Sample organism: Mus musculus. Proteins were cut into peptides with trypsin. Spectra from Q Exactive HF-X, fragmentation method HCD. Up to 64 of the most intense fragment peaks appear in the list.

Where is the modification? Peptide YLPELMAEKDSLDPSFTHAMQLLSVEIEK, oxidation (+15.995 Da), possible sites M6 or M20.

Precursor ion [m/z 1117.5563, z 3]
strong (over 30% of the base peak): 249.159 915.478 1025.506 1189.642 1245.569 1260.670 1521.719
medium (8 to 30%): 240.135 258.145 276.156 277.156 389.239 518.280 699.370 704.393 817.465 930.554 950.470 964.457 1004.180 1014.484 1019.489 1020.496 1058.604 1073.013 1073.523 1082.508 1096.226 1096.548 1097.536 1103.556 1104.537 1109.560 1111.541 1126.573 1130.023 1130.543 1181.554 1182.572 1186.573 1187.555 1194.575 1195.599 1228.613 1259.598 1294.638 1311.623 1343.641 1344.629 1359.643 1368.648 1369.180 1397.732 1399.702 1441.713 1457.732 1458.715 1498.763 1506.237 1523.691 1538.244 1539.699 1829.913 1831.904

What is seen for y16 2+ at 915.478, y10 at 1189.642 and b13 at 1521.719 fits M6 and does not fit M20. Localized to M6: YLPELM(ox)AEKDSLDPSFTHAMQLLSVEIEK.

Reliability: very high
Labelled peaks: 249.159 [a2] | 258.145 [y2-H2O] | 276.156 [y2] | 277.156 [b2] | 389.239 [y3] | 518.280 [y4] | 699.370 [y12 2+] | 704.393 [y6] | 817.465 [y7] | 915.478 [y16 2+] | 930.554 [y8] | 1025.506 [y27 3+] | 1058.604 [y9] | 1073.013 [b19-NH3 2+] | 1073.523 [b9-H2O] | 1111.541 [parent-H2O 3+] | 1130.543 [y20 2+] | 1189.642 [y10] | 1260.670 [y11] | 1294.638 [y23 2+] | 1359.643 [y24-NH3 2+] | 1397.732 [y12] | 1521.719 [b13] | 1538.244 [b27 2+] | 1829.913 [y16]